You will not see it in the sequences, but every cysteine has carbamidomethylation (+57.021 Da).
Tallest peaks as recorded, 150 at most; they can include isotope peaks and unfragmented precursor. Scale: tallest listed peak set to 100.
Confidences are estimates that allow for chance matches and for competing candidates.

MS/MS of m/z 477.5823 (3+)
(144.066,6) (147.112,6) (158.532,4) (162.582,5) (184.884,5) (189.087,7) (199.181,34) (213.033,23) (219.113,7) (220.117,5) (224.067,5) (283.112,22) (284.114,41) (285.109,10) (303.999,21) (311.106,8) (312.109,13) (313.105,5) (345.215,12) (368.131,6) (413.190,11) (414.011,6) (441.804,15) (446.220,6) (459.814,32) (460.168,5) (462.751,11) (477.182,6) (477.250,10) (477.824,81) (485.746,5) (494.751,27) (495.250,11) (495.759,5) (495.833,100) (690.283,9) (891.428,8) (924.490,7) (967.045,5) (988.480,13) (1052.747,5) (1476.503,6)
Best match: IIDTPYM(+15.99)VHPTK 90%
Mass error: -1.7 ppm | Matched intensity: 22% | Cleavages seen: 4 of 11 | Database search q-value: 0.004 | Source protein: Prominin 1 b isoform X1 (prom1b, A0AC58H1V2) | Location: 552-563 | Organism: Danio rerio | Measured neutral mass: 1429.725 Da | Residues the ladder does not order: I1-T4, Y6-H9, P10-T11
Peaks accounted for:
147.112 → y1+
345.215 → y3+
891.428 → y7+
446.220 → y7++
988.480 → y8+
494.751 → y8++
924.490 → y8-CH4SO+
462.751 → y8-CH4SO++
485.746 → y8-H2O++
199.181 → a2+
495.250 → y8++ isotope

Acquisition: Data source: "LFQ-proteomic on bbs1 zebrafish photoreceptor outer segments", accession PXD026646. This one is from Danio rerio. Conditions of this sample: material: photoreceptor outer segments (retina); genotype: wild type sibling; time: adult, 5 months; extract: sucrose gradient enriched outer segments. Proteins were cut into peptides with trypsin. Acquired on Q Exactive HF with HCD.